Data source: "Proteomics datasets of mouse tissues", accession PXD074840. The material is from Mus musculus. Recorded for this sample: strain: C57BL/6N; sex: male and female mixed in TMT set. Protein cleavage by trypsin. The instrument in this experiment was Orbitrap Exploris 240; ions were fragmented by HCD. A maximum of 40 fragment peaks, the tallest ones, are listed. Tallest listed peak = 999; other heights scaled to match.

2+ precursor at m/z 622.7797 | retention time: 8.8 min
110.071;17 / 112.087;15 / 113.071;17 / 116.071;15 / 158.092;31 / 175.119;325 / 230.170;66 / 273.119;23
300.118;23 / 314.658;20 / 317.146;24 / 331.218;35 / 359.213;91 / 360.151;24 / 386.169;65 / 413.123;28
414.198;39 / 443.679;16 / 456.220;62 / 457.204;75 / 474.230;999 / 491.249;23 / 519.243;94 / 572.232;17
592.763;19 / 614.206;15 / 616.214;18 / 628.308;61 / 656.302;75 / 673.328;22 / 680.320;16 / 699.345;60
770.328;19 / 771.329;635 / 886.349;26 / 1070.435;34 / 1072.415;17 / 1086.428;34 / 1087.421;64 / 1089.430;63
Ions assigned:
y1 +R	175.119
y4 +PSD	474.230
y7 +C(cam)HD	886.349
y7++	443.679
b1 +(tmt)-E	359.213
b2 +C(cam)	519.243
b3 +H	656.302
b4 +D	771.329
b4++	386.169
b7 +PSD	1070.435
y1-NH3	158.092
y2-NH3	273.119
y3-NH3	360.151
y4-H2O	456.220
y4-NH3	457.204
y5-NH3	572.232
a1	331.218
a2	491.249
a3	628.308
int(DPS)	300.118
int(C(cam)HD)	413.123
immonium H	110.071
immonium R-NH3	112.087
tag ion	230.170
Sequence: (tmt)-EC(cam)HDPSDR
Reliability: 95%
Other possibilities: none
Formula: C46[13C]4H78N15[15N]O19S; Calculated monoisotopic mass: 1243.5454 Da; Precursor mass error: -0.5 ppm; Share of listed intensity explained: 86%; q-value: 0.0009; Protein: Propionyl-CoA carboxylase beta chain, mitochondrial (Pccb, Q99MN9); Protein positions: 292-299; Observed mass: 1243.545 Da